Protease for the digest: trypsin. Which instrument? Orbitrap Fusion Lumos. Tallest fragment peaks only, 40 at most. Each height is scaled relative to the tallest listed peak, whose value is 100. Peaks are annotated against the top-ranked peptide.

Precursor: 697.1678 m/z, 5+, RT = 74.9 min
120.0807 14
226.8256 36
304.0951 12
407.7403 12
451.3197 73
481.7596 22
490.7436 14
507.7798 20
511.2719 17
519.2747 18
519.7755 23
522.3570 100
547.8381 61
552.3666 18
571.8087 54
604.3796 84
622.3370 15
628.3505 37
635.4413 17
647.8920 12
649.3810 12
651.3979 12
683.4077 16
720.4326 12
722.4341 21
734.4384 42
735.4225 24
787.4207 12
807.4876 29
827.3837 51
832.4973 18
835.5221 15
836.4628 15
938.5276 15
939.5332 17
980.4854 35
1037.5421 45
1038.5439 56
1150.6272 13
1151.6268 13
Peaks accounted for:
- b5++, 604.38
- b4++, 547.84
- y14++, 827.38
- b7++, 734.44
- b9-H2O++, 832.50
- y4+, 511.27
- imm F, 120.08
- y6+, 787.42
Candidate peptides:
- (+304.21)-DIEK(+304.21)LPYITFPEGSEEHTYLHAQR: favoured